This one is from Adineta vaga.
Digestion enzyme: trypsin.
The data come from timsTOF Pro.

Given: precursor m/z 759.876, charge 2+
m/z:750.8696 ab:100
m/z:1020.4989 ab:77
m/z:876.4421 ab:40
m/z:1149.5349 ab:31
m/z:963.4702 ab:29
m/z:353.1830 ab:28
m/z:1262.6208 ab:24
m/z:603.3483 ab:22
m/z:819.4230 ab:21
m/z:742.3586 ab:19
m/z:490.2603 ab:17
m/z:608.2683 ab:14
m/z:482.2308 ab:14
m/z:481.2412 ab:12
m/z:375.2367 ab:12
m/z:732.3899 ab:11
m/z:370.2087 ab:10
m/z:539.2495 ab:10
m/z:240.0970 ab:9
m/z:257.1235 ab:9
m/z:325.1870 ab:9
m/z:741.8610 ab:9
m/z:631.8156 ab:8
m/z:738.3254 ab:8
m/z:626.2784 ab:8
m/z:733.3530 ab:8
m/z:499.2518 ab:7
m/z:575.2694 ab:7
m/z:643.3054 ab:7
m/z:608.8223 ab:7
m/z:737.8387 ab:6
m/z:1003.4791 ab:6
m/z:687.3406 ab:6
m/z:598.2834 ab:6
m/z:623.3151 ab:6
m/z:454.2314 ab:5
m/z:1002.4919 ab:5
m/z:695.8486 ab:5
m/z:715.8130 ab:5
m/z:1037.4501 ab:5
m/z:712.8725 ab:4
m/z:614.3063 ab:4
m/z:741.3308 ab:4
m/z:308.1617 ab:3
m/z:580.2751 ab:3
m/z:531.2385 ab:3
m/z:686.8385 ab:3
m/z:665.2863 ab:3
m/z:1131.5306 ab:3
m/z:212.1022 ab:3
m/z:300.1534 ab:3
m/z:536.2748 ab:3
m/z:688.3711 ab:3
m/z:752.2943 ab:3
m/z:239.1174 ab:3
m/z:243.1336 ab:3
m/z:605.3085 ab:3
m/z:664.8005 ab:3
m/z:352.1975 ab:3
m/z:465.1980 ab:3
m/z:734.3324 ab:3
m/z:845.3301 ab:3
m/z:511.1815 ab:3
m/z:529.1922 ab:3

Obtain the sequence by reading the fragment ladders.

At charge 2+, a precursor m/z of 759.876 gives a neutral mass of 1517.737 Da.

Here is the y series, read from the C-terminus and starting from water plus a proton (19.018):
y? 375.2367: +356.2189 = unidentified residues
y? 490.2603: +115.0236 = D
y? 603.3483: +113.0880 = L/I
y? 732.3899: +129.0416 = E
y? 819.4230: +87.0331 = S
y? 876.4421: +57.0191 = G
y? 963.4702: +87.0281 = S
y? 1020.4989: +57.0287 = G
y? 1149.5349: +129.0360 = E
y? 1262.6208: +113.0859 = L/I
Gap from the last y ion to MH+: 256.12 = tentatively Q + Q

With a proton (1.007) as the starting point, the b ladder from the N-terminus reads:
b2 257.1235: +256.1162 = tentatively Q + Q
b3 370.2087: +113.0852 = L/I
b4 499.2518: +129.0431 = E
b6 643.3054: +144.0536 = a mass that would fit G + S

Together the steps give (256.1162 Da)LEGSGSELD(356.2189 Da), with each open stretch written as its mass. L stands for leucine or isoleucine, which have the same mass.

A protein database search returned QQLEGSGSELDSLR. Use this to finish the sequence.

256.1162: QQ, 256.117 by calculation
356.2189: SLR, 356.217 by calculation
The whole peptide comes to 1517.732 Da, against 1517.737 measured.

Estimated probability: 0.99
Matched peaks: 239.1174 = b2-H2O+, 240.0970 = b2-NH3+, 243.1336 = int. LE, 257.1235 = b2+, 300.1534 = int. LEG, 352.1975 = b3-H2O+, 353.1830 = b3-NH3+, 370.2087 = b3+, 375.2367 = y3+, 481.2412 = b4-H2O+, 482.2308 = b4-NH3+, 490.2603 = y4+, 499.2518 = b4+, 539.2495 = b5-NH3+, 575.2694 = y11++, 603.3483 = y5+, 626.2784 = b6-NH3+, 631.8156 = y12++, 643.3054 = b6+, 686.8385 = y13-H2O++, 687.3406 = y13-NH3++, 695.8486 = y13++, 732.3899 = y6+, 750.8696 = p-H2O++, 819.4230 = y7+, 876.4421 = y8+, 963.4702 = y9+, 1002.4919 = y10-H2O+, 1003.4791 = y10-NH3+, 1020.4989 = y10+, 1131.5306 = y11-H2O+, 1149.5349 = y11+, 1262.6208 = y12+